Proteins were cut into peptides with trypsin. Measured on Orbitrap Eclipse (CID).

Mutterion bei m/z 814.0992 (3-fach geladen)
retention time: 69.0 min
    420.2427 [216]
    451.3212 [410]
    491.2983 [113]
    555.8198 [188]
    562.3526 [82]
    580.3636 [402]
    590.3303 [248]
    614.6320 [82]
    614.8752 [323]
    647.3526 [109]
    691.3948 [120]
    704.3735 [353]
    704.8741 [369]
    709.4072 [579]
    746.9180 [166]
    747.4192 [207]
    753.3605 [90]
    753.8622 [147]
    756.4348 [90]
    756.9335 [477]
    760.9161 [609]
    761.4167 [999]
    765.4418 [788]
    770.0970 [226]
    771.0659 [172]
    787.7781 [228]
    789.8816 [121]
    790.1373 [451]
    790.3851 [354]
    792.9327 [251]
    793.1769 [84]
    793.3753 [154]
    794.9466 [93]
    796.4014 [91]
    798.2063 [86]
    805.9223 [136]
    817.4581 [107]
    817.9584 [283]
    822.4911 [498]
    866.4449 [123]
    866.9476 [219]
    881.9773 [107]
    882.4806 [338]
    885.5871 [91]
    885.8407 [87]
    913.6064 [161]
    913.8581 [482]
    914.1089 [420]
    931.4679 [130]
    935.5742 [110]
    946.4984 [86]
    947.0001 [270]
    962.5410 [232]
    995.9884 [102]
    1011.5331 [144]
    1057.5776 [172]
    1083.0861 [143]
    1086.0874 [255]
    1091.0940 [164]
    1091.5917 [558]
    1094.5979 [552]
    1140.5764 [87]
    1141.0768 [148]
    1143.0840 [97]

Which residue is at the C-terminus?
That is lysine (K).

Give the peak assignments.
  761.4167 b8-H3PO4++ 13C
  760.9161 b8-H3PO4++
  709.4072 y3
  822.4911 y4
  451.3212 y1
  580.3636 y2
  704.8741 b7-H3PO4++ 13C
  704.3735 b7-H3PO4++
  590.3303 b5-H3PO4++
  866.9476 b9++ 13C
  420.2427 b1
  555.8198 b4++
  753.8622 b7++ 13C
  866.4449 b9++
  691.3948 y3-H2O
  491.2983 b3++
  935.5742 y5
  647.3526 b6-H3PO4++
  817.4581 b9-H3PO4++
  881.9773 b10-H3PO4++
  753.3605 b7++
  946.4984 b11-H3PO4++
  562.3526 y2-H2O

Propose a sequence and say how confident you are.
[TMTpro]-DK[TMTpro]EES[Phospho]NNIIEEK[TMTpro] (confidence 99%)

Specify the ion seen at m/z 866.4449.
Ion: b9++. m/z: 866.4449. Corresponds to the first 9 residues (DKEESNNII), charge 2+.

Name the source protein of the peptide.
GTPase-activating protein, putative (PF3D7_1405100, Q8IM43), residues 110 to 121.